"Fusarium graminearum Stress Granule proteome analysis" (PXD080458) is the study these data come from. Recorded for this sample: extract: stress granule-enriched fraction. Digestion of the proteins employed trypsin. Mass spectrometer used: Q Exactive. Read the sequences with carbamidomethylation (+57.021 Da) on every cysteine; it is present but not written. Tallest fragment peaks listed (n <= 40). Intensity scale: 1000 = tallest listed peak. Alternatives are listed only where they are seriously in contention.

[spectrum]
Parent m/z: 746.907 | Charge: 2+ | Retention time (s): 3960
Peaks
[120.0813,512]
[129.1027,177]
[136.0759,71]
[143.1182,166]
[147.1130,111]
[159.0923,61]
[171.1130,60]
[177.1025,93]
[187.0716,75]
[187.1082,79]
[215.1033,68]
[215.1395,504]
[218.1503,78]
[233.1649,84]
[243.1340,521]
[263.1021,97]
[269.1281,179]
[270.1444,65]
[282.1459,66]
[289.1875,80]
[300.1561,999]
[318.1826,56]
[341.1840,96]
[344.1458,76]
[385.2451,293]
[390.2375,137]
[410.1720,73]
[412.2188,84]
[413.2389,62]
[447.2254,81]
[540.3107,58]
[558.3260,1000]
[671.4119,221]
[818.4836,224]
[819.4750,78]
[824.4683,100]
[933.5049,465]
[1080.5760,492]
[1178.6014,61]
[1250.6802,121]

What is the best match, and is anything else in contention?
LEGLFN(+0.98)FLPATAAK
Reliability: almost certain, 99%
Runners-up: -

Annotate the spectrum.
120.0813 imm(F), 129.1027 y1-18, 143.1182 GL-28 internal, 147.1130 y1, 171.1130 GL internal, 187.0716 EG internal, 215.1395 a2, 218.1503 y2, 243.1340 b2, 263.1021 FN(+0.98) internal, 270.1444 PAT internal, 282.1459 b3-18, 289.1875 y3, 300.1561 b3, 318.1826 GLF internal, 341.1840 PATA internal, 385.2451 a4, 390.2375 y4, 410.1720 FN(+0.98)F internal, 412.2188 PATAA internal, 413.2389 b4, 447.2254 EGLF internal, 540.3107 y6-18, 558.3260 y6, 671.4119 y7, 818.4836 y8, 933.5049 y9, 1080.5760 y10, 1250.6802 y12

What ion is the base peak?
At m/z 558.3260: y6, corresponding to the last 6 residues (PATAAK), charge 1+.

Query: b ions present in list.
b2, b3 and b4.